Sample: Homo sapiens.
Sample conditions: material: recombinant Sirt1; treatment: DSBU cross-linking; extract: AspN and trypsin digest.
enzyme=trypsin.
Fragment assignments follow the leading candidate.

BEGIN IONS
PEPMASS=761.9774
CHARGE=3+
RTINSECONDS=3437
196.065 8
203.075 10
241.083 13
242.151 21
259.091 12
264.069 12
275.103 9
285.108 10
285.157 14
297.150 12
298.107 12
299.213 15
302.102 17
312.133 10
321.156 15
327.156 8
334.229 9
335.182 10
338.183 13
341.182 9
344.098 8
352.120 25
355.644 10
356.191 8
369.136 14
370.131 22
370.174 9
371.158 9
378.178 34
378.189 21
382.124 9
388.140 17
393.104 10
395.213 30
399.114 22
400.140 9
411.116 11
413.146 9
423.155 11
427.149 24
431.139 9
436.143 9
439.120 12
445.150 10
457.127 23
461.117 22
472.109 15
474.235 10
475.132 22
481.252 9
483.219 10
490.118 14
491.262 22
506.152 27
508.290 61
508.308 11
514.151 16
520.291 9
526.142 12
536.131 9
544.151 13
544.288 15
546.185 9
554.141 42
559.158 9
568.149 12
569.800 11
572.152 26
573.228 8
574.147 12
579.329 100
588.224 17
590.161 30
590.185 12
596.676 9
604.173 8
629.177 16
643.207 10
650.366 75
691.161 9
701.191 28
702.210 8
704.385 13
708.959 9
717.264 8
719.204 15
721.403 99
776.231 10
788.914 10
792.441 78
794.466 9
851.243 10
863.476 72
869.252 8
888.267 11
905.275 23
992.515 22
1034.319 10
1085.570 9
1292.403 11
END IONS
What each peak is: 242.151 AIG internal; 285.157 AAAA internal; 302.102 DEG internal; 321.156 y2-NH3; 338.183 y2; 378.178 y3-NH3; 388.140 EEE internal; 395.213 y3; 457.127 b4-H2O; 461.117 DDDD internal; 475.132 b4; 491.262 y4-NH3; 508.290 y4; 572.152 b5-H2O; 579.329 y5; 590.161 b5; 650.366 y6; 701.191 b6-H2O; 704.385 y7-NH3; 719.204 b6; 721.403 y7; 776.231 b7; 792.441 y8; 863.476 y9; 905.275 b8; 992.515 y10; 1034.319 b9; 1292.403 b11
Top candidate: EDDDDEGEEEEEAAAAAIGYR
P(correct): 99%
Elemental formula: C91H134N24O45
Calculated mass: 2282.8935 Da
Precursor mass error: +7.4 ppm
Matched intensity: 52%
Bond coverage: 15 of 20
Protein: NAD-dependent protein deacetylase sirtuin-1 (SIRT1, Q96EB6)
Protein positions: 123-143
Precursor neutral mass: 2282.910 Da
Peptide ends: one end was not made by the enzyme
Stretches of unproven order: E1-D4, Y20-R21